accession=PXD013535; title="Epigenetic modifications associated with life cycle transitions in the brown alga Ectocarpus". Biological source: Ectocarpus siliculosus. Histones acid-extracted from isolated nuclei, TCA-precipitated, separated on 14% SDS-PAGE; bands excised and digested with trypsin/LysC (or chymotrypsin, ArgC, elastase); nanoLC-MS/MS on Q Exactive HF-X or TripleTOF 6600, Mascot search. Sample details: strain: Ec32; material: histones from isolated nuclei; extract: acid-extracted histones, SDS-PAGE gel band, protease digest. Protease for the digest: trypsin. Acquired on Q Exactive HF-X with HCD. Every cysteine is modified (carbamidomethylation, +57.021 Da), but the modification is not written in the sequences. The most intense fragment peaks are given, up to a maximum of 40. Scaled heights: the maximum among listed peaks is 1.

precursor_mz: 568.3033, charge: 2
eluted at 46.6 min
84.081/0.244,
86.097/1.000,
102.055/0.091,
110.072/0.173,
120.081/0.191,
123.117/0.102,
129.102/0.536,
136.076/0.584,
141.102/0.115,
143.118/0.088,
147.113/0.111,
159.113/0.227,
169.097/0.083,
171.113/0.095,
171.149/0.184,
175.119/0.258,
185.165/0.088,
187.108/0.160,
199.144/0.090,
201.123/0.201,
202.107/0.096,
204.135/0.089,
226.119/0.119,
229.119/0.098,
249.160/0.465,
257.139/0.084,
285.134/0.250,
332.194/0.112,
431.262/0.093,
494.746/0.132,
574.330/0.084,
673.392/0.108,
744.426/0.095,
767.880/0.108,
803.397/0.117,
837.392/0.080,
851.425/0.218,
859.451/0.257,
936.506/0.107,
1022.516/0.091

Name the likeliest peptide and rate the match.
1. IYN(deam)ALEVQGK	0.99

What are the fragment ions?
84.081 is imm K-NH3, 86.097 is imm L/I, 102.055 is imm E, 129.102 is y1-H2O, 136.076 is imm Y, 147.113 is y1, 187.108 is y2-NH3, 201.123 is int. EV-CO, 204.135 is y2, 229.119 is int. EV, 249.160 is a2, 332.194 is y3, 431.262 is y4, 673.392 is y6, 744.426 is y7, 859.451 is y8, 1022.516 is y9

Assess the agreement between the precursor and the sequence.
The calculated value is m/z 568.3033, and the resulting error is 0.0 ppm.